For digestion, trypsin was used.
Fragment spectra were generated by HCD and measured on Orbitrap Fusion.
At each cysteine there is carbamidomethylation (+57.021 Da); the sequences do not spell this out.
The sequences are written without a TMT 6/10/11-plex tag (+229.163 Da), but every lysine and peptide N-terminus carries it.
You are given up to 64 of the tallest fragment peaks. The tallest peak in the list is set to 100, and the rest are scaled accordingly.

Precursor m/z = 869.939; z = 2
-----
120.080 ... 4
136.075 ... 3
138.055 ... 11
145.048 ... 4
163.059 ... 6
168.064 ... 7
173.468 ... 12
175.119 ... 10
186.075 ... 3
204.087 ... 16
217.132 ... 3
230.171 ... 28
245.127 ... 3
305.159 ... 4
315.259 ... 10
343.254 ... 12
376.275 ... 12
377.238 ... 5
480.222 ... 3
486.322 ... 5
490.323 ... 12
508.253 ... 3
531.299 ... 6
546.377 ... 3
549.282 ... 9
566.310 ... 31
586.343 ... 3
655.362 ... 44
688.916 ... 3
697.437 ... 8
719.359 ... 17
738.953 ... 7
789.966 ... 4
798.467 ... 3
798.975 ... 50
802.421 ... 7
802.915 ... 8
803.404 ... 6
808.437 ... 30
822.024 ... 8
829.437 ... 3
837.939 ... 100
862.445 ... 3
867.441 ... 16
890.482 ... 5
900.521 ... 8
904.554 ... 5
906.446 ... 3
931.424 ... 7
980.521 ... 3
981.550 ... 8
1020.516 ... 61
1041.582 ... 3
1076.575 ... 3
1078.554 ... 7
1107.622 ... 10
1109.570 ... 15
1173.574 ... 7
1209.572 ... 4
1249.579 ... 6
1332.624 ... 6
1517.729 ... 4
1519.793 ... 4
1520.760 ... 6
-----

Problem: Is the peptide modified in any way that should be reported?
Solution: Yes, as follows: oxidation on M2.

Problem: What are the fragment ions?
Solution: y1 at 175.12, y4 at 566.31, y6 at 808.44, y8 at 1020.52, y10 at 1249.58, b1 at 343.25, b4 at 719.36, b6 at 931.42, b8 at 1173.57, y2-NH3 at 305.16, y4-NH3 at 549.28, y7-NH3 at 906.45, y11-CH4SO at 1332.62, b4-CH4SO at 655.36, b6-CH4SO at 867.44, b7-CH4SO at 980.52, b8-CH4SO at 1109.57, a1 at 315.26, precursor-CH4SO++ at 837.94, imm(F) at 120.08, intact tag at 230.17

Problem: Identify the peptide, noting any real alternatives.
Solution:
  LM[+15.9949]NDPDLEPFFR	0.98

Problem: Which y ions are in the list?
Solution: y1, y4, y6, y8 and y10.

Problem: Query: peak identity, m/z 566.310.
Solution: m/z: 566.310 | Ion: y4 | Description: the last 4 residues (PFFR), charge 1+